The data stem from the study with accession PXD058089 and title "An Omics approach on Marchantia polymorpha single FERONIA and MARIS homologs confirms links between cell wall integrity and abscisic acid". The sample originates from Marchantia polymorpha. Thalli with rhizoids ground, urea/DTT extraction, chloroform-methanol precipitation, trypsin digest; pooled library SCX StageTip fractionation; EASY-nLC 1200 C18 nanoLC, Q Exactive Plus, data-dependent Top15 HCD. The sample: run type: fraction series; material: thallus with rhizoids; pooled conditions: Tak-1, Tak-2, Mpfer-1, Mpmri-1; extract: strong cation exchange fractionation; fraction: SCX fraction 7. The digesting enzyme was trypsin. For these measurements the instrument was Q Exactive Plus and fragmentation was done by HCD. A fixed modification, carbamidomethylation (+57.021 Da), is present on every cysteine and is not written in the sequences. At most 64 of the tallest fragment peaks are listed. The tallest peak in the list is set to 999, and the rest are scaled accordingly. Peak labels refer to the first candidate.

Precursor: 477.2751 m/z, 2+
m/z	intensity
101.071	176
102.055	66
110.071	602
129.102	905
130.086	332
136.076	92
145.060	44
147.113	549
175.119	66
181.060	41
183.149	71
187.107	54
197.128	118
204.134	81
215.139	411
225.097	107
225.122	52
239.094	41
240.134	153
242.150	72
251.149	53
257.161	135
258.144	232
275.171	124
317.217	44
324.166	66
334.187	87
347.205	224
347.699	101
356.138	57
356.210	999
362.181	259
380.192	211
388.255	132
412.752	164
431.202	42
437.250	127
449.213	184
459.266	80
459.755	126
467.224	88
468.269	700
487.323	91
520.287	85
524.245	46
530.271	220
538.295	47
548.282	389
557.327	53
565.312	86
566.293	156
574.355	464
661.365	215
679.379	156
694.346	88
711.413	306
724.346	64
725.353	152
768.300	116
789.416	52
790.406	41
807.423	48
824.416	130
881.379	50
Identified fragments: y6²⁺ at 356.21 | y1-H2O at 129.10 | prec-H2O²⁺ at 468.27 | immonium H at 110.07 | y1 at 147.11 | y5 at 574.36 | a2 at 215.14 | b5-H2O at 548.28 | y1-NH3 at 130.09 | y6 at 711.41 | b3-H2O at 362.18 | y2-NH3 at 258.14 | y6-H2O²⁺ at 347.21 | b6-H2O at 661.37 | b3 at 380.19 | b4-H2O at 449.21 | immonium Q at 101.07 | y7²⁺ at 412.75 | b6 at 679.38 | b5 at 566.29 | y2-H2O at 257.16 | y3 at 388.26 | int(LHSV) at 437.25 | y2 at 275.17 | int(HS) at 225.10 | y6-NH3²⁺ at 347.70 | y4 at 487.32 | b4 at 467.22 | int(LQ) at 242.15 | a1 at 102.06 | int(HSV) at 324.17 | int(SV) at 187.11 | int(LH) at 251.15 | y5-NH3 at 557.33 | b2-H2O at 225.12 | b7-H2O at 789.42 | a5 at 538.30 | b7-NH3 at 790.41
Best candidate: ELHSVLQK (almost certain)
PTMs: none; Elemental formula: C42H72N12O13; Mass error: +1.5 ppm; Intensity explained: 80%; Bond coverage: 7 of 7; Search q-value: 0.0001